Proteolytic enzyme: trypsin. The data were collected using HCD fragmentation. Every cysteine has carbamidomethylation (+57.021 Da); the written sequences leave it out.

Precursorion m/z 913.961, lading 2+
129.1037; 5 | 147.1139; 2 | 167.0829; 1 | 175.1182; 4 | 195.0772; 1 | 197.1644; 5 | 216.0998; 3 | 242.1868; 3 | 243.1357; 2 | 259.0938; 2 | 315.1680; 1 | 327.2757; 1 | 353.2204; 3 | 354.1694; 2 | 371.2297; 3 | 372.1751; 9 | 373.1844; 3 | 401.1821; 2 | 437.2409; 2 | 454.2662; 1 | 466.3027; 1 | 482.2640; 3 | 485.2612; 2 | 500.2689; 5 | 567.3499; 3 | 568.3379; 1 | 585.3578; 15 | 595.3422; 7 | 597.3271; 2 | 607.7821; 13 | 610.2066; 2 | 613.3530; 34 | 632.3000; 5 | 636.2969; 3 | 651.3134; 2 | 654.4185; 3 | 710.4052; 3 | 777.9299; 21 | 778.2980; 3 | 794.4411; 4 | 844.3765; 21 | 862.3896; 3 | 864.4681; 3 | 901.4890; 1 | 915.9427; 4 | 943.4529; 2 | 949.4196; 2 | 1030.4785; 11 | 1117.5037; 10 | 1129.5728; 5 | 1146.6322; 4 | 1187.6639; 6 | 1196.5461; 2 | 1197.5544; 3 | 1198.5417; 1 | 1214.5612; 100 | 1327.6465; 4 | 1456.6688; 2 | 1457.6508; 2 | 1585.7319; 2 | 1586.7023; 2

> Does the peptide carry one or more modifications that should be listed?
No, there is none to report.

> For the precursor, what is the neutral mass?
M = (m/z − 1.00728) × 2 = 1825.907 Da.

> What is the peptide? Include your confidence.
KLEEIPPASPEMAQMR (very strong)

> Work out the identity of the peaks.
y1 175.1182, b2 242.1868, internal-EE 259.0938, b3-H2O 353.2204, b3 371.2297, internal-LEE 372.1751, internal-EIPP 437.2409, b4-H2O 482.2640, internal-LEEI 485.2612, b4 500.2689, a5 585.3578, b5-H2O 595.3422, y11^2 607.7821, b5 613.3530, y5 636.2969, b6 710.4052, y7-H2O 844.3765, y7 862.3896, y8 949.4196, y10 1117.5037, y11-H2O 1196.5461, y11 1214.5612, y12 1327.6465, y14 1585.7319

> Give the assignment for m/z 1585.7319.
The signal at m/z 1585.7319 corresponds to y14, namely the last 14 residues (EEIPPASPEMAQMR), charge 1+.

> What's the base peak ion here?
m/z 1214.5612: y11, the last 11 residues (PPASPEMAQMR), charge 1+.

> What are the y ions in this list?
y1, y5, y7, y8, y10, y11, y12 and y14.

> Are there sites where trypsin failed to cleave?
1 found, after K1.